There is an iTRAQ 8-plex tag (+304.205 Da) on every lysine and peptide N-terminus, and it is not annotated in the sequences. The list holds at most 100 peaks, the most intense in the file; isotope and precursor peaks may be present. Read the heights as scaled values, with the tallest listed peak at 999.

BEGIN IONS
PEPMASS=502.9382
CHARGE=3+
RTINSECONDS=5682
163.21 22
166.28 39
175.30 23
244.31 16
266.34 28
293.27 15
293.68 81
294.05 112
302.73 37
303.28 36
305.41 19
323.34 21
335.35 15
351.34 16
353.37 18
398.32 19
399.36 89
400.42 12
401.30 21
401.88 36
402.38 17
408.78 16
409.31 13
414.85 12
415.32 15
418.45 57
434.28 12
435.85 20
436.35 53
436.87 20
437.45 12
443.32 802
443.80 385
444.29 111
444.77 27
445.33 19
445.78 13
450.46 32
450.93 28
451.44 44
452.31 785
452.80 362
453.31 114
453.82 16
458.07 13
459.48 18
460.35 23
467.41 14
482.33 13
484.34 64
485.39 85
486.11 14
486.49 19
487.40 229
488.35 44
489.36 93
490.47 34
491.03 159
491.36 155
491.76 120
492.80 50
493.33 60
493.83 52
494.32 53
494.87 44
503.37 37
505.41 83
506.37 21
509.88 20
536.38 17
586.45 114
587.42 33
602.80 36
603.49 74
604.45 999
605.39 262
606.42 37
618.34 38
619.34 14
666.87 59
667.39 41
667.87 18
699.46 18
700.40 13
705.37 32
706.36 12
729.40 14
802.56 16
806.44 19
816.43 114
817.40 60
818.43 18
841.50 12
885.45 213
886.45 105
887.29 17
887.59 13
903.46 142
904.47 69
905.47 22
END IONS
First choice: LSVPTSEWQR
Match confidence: near certain, 99%
PTMs: only the fixed ones
Formula: C60[13C]7H107N18[15N]O20
Calculated monoisotopic mass: 1505.8145 Da
Mass error: -14.4 ppm
Share of listed intensity explained: 55%
Backbone bonds with an ion: 8 of 9
Neutral mass: 1505.793 Da
Residues whose order the peaks leave open: P4-T5
What each peak is:
- y1+, 175.30
- y2+, 303.28
- b5++, 401.88
- b1+, 418.45
- y7-H2O++, 443.32
- y7++, 452.31
- b2-H2O+, 487.40
- b2-H2O+ isotope, 488.35
- y3+, 489.36
- y3+ isotope, 490.47
- b2+, 505.41
- b2+ isotope, 506.37
- b7++, 509.88
- b3-H2O+, 586.45
- b3-H2O+ isotope, 587.42
- b3+, 604.45
- b3+ isotope, 605.39
- y4+, 618.34
- y4+ isotope, 619.34
- y5+, 705.37
- y5+ isotope, 706.36
- y7-H2O+, 885.45
- y7-H2O+ isotope, 886.45
- y7+, 903.46
- y7+ isotope, 904.47

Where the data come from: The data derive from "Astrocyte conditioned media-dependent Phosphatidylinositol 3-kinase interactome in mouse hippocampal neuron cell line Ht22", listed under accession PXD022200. Sample: Mus musculus. Experimental condition: strain: Ht22; material: cells; extract: PI3K p85 immunoprecipitate; mixed channels: astrocyte conditioned media x3, cell-free media x3, blocking-peptide negative control. Enzymatic digestion was performed using trypsin. Peptides were fragmented with CID and the spectra were recorded on Orbitrap Fusion. Fragments were measured at unit resolution, so match them within 0.5 m/z.